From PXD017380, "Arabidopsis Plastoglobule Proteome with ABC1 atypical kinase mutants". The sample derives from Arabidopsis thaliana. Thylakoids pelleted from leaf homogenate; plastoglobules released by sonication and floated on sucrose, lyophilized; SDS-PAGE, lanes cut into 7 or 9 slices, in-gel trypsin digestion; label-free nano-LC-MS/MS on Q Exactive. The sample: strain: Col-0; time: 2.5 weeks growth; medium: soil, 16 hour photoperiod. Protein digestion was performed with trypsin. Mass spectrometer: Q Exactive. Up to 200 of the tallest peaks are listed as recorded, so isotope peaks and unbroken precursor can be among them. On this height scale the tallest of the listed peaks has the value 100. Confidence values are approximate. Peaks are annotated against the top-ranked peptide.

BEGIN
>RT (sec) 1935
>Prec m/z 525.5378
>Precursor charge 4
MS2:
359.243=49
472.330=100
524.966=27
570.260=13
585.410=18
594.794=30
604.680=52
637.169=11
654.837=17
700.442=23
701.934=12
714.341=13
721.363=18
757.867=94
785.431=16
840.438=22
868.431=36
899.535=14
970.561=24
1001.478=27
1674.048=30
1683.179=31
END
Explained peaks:
359.24,y3 +LAR
472.33,y4 +L
585.41,y5 +I
700.44,y6 +D
899.54,y8 +AQ
970.56,y9 +A
785.43,y14++
604.68,y17+++ +GGK
1001.48,b9
757.87,b14++
Interpretation: TWGGKEENVKAAQDILLAR
Chance of being right: 0.99
Other possibilities: -
Mods: none
Calculated monoisotopic mass: 2098.1171 Da
Precursor error: +2.4 ppm
Matched intensity: 62%
Protein match: Fructose-bisphosphate aldolase 1, chloroplastic (FBA1, Q9SJU4)
Position in protein: 349-367
Taxon: Arabidopsis thaliana
Neutral mass: 2098.122 Da